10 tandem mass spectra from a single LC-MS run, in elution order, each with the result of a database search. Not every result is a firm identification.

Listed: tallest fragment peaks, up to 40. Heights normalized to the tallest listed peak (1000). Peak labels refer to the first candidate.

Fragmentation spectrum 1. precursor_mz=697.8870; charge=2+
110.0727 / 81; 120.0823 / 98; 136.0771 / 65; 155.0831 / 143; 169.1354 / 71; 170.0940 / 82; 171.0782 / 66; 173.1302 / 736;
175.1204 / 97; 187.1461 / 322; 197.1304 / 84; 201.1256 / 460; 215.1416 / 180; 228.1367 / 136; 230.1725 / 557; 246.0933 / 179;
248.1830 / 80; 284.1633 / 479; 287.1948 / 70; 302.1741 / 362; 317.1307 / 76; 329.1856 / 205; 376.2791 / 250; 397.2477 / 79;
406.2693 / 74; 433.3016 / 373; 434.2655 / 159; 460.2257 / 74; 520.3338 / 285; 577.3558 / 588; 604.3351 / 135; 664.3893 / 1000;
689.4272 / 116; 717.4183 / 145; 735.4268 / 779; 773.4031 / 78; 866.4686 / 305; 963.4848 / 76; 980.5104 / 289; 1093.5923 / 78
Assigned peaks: 173.1302: a2, 187.1461: internal-IT-CO, 197.1304: internal-IT-H2O, 201.1256: b2, 215.1416: internal-IT, 228.1367: internal-LN, 230.1725: tag ion, 246.0933: internal-NM, 284.1633: b3-H2O, 302.1741: b3, 317.1307: internal-NMA, 329.1856: internal-TLN, 376.2791: y1, 397.2477: b4-H2O, 433.3016: y2, 460.2257: internal-TLNM, 520.3338: y3, 577.3558: y4, 664.3893: y5, 717.4183: y6-H2O, 735.4268: y6, 866.4686: y7, 963.4848: y8-NH3, 980.5104: y8, 1093.5923: y9
Putative IDs:
  SITLNMASGSGK[+229.1629] (confident, 99%)
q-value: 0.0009

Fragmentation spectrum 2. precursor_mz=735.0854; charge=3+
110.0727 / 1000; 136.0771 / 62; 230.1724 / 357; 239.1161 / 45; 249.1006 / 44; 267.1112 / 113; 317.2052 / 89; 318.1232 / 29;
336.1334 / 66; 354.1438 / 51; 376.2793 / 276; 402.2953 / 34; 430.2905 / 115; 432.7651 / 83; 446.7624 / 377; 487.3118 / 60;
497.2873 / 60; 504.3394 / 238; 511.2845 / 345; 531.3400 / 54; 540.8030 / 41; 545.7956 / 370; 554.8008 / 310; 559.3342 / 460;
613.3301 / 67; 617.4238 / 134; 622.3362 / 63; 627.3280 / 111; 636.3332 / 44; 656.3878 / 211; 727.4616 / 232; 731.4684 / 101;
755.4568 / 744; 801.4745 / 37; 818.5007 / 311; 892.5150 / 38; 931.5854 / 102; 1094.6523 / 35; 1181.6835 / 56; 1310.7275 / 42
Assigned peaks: 110.0727: H immonium, 136.0771: Y immonium, 230.1724: tag ion, 239.1161: internal-HE-CO, 249.1006: internal-HE-H2O, 267.1112: internal-HE, 317.2052: b1, 336.1334: internal-HES-H2O, 354.1438: internal-HES, 376.2793: y1, 402.2953: a2, 430.2905: b2, 446.7624: b6++, 487.3118: y2-NH3, 504.3394: y2, 511.2845: b7++, 531.3400: a3, 545.7956: b8-H2O++, 554.8008: b8++, 559.3342: b3, 617.4238: y3, 627.3280: b9-H2O++, 636.3332: b9++, 656.3878: b4, 727.4616: a5, 731.4684: y4, 755.4568: b5, 801.4745: y5-NH3, 818.5007: y5, 892.5150: b6, 931.5854: y6, 1094.6523: y7, 1181.6835: y8, 1310.7275: y9
Putative IDs:
  [+229.1629]-SLEPVHESYISNLQK[+229.1629] at M+1 (confident, 99%)
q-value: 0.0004

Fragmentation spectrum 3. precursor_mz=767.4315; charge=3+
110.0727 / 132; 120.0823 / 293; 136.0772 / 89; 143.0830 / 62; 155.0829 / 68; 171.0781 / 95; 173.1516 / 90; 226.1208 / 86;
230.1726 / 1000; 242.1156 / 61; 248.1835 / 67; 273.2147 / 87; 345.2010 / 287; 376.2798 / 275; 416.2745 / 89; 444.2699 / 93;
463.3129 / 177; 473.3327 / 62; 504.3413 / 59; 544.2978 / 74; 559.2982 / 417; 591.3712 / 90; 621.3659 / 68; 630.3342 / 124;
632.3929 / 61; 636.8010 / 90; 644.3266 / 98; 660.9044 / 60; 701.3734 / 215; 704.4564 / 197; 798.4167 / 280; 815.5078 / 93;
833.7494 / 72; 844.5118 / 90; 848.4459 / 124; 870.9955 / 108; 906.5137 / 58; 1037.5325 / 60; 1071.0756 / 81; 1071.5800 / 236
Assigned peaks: 120.0823: F immonium, 143.0830: internal-AA, 230.1726: tag ion, 345.2010: b1, 376.2798: y1, 416.2745: a2, 444.2699: b2, 463.3129: y2, 559.2982: b3, 591.3712: y3, 630.3342: b4, 632.3929: y7++, 660.9044: y8++, 701.3734: b5, 704.4564: y4, 798.4167: b11++, 848.4459: b6, 870.9955: y12++, 906.5137: y6
Putative IDs:
  [+229.1629]-DVDAAFMGK[+229.1629]SDLQSK[+229.1629] at M+1 (confident, 99%)
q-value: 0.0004

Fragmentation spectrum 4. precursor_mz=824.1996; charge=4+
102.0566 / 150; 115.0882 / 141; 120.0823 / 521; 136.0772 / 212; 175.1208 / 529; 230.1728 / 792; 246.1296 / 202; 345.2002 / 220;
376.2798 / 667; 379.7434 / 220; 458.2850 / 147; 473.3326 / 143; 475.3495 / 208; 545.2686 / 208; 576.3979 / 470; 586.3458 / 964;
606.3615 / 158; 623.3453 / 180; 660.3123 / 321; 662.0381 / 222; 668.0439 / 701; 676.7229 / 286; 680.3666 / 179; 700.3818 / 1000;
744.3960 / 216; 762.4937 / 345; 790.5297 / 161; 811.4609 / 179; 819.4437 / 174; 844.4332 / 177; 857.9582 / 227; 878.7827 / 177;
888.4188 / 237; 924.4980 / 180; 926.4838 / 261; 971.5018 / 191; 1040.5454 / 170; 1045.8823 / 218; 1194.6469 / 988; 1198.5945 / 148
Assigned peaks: 102.0566: E immonium, 120.0823: F immonium, 175.1208: y1, 230.1728: tag ion, 345.2002: b1, 623.3453: b7++, 660.3123: b4, 662.0381: b13+++, 680.3666: b8++, 700.3818: b14+++, 744.3960: b9++, 762.4937: y6, 819.4437: precursor-H2O++++, 844.4332: b18+++, 857.9582: b11++, 888.4188: b6, 1194.6469: y10
Putative IDs:
  [+229.1629]-DGEEIDK[+229.1629]NQINIRN[+0.9840]SETDTIIFIR at M+1 (fairly confident, 85%)

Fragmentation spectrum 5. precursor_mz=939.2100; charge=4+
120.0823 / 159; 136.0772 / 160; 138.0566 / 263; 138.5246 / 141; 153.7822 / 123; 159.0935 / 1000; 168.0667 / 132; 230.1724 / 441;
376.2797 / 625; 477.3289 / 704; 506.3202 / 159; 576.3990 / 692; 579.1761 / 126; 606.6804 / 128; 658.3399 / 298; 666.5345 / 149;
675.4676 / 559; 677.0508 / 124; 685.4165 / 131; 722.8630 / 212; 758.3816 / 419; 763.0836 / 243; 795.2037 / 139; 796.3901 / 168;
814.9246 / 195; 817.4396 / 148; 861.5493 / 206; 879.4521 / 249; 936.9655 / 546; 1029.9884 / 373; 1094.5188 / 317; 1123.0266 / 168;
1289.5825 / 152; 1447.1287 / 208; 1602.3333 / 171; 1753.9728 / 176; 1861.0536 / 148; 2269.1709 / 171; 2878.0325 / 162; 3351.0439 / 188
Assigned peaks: 120.0823: F immonium, 159.0935: W immonium, 230.1724: tag ion, 376.2797: y1, 477.3289: y2, 576.3990: y3, 658.3399: b10++, 675.4676: y4, 722.8630: b11++, 758.3816: b12++, 814.9246: b13++, 861.5493: y5, 879.4521: b14++, 936.9655: b15++, 1029.9884: b17++, 1094.5188: b18++, 1123.0266: b19++
Putative IDs:
  [+229.1629]-MGPFVERGPDEAIEDGEEGSEDDAEWVVTK[+229.1629] at M+2 (fairly confident, 90%)
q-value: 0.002

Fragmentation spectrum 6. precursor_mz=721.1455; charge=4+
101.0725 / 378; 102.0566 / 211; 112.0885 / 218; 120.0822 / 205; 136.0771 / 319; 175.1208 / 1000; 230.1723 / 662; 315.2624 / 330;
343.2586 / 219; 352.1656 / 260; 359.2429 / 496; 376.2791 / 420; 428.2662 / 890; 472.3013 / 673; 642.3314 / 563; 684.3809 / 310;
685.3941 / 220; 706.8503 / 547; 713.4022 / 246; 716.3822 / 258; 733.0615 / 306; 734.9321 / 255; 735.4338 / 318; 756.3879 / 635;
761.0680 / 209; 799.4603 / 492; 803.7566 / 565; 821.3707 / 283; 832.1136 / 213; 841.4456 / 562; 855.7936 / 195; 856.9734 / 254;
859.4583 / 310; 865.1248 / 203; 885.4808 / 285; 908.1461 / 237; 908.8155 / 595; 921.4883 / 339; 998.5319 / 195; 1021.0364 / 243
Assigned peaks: 101.0725: Q immonium, 102.0566: E immonium, 112.0885: R-NH3 immonium, 175.1208: y1, 230.1723: tag ion, 315.2624: a1, 343.2586: b1, 359.2429: y3, 472.3013: b2, 642.3314: b9++, 684.3809: b4, 685.3941: y11++, 706.8503: b10++, 716.3822: precursor-H2O++++, 733.0615: y18+++, 734.9321: y12++, 735.4338: y12++ isotope, 756.3879: b11++, 799.4603: y13++, 803.7566: y20+++, 841.4456: b19+++, 856.9734: y14++, 859.4583: y7, 865.1248: b20+++, 921.4883: y15++, 998.5319: y8-NH3, 1021.0364: y17++
Putative IDs:
  [+229.1629]-IEPDRAQEDEVLQLREELEALR at M+1 (confident, 99%)
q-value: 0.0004

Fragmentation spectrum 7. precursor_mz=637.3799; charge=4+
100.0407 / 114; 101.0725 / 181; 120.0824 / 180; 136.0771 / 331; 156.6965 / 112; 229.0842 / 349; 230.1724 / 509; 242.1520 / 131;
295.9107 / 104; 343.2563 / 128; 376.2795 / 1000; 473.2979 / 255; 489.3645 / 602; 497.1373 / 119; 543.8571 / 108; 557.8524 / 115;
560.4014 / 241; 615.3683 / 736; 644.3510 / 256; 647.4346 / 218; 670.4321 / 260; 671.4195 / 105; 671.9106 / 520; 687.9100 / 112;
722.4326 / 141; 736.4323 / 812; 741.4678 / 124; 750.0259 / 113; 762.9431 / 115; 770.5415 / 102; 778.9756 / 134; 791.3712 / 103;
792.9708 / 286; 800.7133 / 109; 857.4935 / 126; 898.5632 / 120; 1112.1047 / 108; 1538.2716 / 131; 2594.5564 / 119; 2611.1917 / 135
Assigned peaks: 101.0725: Q immonium, 230.1724: tag ion, 242.1520: internal-LQ, 343.2563: b1, 376.2795: y1, 473.2979: internal-K[+229.1629]D, 489.3645: y2, 557.8524: b6++, 560.4014: y3, 615.3683: b7++, 644.3510: b4, 647.4346: y4, 671.9106: b8++, 736.4323: b9++, 792.9708: b10++
Putative IDs:
  [+229.1629]-LEGDLK[+229.1629]DLELQADSAIK[+229.1629] at M+1 (fairly confident, 95%)
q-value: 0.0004

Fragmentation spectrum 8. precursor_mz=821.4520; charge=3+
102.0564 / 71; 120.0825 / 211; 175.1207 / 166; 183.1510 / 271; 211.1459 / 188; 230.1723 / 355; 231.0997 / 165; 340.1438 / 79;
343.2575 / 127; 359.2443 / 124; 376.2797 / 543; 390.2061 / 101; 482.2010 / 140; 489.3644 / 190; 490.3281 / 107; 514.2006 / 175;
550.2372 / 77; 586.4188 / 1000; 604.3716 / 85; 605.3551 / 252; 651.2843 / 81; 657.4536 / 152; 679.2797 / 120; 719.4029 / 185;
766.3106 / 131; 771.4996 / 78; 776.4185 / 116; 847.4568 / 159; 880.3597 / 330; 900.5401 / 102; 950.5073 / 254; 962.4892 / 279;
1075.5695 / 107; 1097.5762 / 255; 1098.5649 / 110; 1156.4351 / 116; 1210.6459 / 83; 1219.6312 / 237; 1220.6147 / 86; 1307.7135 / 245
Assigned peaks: 102.0564: E immonium, 120.0825: F immonium, 183.1510: internal-PL-CO, 211.1459: internal-PL, 230.1723: tag ion, 231.0997: internal-TE, 343.2575: b1, 376.2797: y1, 489.3644: y2, 490.3281: b2, 586.4188: y3, 604.3716: b3, 657.4536: y4, 719.4029: b4, 771.4996: y5, 776.4185: b5, 847.4568: b6, 900.5401: y6, 962.4892: b7, 1075.5695: b8, 1219.6312: b10
Putative IDs:
  [+229.1629]-IFNN[+0.9840]GADLSGITEENAPLK[+229.1629] (leaning, 80%)
  [+229.1629]-IFN[+0.9840]NGADLSGITEENAPLK[+229.1629] (doubtful, 15%)

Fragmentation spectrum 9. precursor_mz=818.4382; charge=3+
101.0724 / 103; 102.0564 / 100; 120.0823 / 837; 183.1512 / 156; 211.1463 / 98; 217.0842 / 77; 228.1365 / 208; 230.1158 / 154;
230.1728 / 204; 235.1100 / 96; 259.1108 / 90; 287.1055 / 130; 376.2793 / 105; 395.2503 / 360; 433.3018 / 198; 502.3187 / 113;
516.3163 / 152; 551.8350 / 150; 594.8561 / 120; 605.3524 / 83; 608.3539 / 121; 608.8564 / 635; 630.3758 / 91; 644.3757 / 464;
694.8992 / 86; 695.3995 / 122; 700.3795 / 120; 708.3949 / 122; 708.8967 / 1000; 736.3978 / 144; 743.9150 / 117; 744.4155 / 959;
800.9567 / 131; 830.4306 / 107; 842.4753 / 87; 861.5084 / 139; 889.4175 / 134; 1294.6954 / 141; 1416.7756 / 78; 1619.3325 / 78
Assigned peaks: 101.0724: Q immonium, 102.0564: E immonium, 120.0823: F immonium, 217.0842: internal-TD, 230.1158: internal-TQ, 230.1728: tag ion, 395.2503: b3++, 516.3163: b5++, 551.8350: b6++, 608.8564: b7++, 644.3757: b8++, 700.3795: b9-NH3++, 708.8967: b9++, 744.4155: b10++, 800.9567: b11++, 842.4753: b12-H2O++, 1416.7756: b9
Putative IDs:
  [+229.1629]-K[+229.1629]SDLEANAEALTQETDFL (fairly confident, 90%)
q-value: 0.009

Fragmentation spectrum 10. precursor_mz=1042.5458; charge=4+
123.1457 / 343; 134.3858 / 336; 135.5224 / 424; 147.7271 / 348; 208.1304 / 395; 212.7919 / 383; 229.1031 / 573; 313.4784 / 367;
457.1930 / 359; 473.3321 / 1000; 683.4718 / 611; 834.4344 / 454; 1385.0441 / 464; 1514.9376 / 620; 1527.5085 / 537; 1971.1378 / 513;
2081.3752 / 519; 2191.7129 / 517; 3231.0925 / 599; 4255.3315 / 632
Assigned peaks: 457.1930: internal-PMPM, 473.3321: y2, 683.4718: y4, 834.4344: b8
Putative IDs:
  [+229.1629]-GGGGGFTAPVGGPDGIVPMPMPMPMPSPNAPFAYPLPK[+229.1629] at M+2 (tentative, 55%)
  [+229.1629]-GGGGGFTAPVGGPDGIVPMPMPMPMPSPN[+0.9840]APFAYPLPK[+229.1629] at M+1 (doubtful, 5%)

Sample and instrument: Topical application of a cactus (Notocactus ottonis) cell extract, minoxidil (positive control) or vehicle was tested for hair growth in mice. Back skin was sampled at 1, 2 and 3 weeks for TMT-based proteomics. Sample conditions: organism: Mus musculus; material: skin; treatment: vehicle (propylene glycol, ethanol, water); time: 1 week; fraction: 4. Enzyme: trypsin. Spectra from Q Exactive, fragmentation method HCD.